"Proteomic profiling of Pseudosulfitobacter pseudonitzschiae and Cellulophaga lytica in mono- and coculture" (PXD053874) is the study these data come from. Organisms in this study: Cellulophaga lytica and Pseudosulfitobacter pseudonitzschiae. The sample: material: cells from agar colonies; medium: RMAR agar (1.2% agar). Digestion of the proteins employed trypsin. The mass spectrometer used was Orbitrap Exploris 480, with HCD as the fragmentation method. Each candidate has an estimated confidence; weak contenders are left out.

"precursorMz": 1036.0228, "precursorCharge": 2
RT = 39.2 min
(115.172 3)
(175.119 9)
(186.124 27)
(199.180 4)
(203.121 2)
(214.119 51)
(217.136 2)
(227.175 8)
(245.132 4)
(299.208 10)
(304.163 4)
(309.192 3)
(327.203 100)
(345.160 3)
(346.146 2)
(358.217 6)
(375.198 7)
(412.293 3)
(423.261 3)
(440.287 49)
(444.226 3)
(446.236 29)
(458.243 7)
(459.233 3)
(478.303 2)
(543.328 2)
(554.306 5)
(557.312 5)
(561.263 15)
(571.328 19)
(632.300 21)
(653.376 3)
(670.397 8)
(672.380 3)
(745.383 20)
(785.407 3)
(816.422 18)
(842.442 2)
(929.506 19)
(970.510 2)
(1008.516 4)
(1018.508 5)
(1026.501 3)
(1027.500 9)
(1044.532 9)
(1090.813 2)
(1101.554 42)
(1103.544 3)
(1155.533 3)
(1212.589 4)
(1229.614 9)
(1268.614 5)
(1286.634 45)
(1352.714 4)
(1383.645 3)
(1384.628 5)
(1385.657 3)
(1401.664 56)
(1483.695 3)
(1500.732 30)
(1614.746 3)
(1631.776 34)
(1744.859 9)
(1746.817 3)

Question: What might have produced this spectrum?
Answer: NVLIMVDGQGDLALADAAER - 90%

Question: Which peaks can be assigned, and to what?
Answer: 327.203 is b3, 1401.664 is y14, 214.119 is b2, 440.287 is b4, 1286.634 is y13, 1101.554 is y11, 1631.776 is y16, 1500.732 is y15, 446.236 is y4, 186.124 is a2, 632.300 is y6, 745.383 is y7, 571.328 is b5, 929.506 is y9, 816.422 is y8, 561.263 is y5, 299.208 is a3, 175.119 is y1, 1744.859 is y17, 1229.614 is y12, 1044.532 is y10, 670.397 is b6, 227.175 is int LI, 375.198 is y3, 358.217 is int LIM, 1268.614 is y13-H2O, 554.306 is b5-NH3, 1384.628 is y14-NH3, 245.132 is int IM, 199.180 is int LI-CO, 304.163 is y2, 1212.589 is y12-NH3, 412.293 is a4, 1614.746 is y16-NH3, 1383.645 is y14-H2O, 653.376 is b6-NH3, 1483.695 is y15-NH3, 423.261 is b4-NH3, 309.192 is b3-H2O, 970.510 is b9, 217.136 is int IM-CO, 842.442 is b8, 346.146 is int MVD

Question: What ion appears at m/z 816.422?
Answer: m/z 816.422 is y8: the last 8 residues (ALADAAER), charge 1+.

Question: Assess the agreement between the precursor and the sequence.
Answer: The calculated value is m/z 1036.0281, and the resulting error is -5.1 ppm.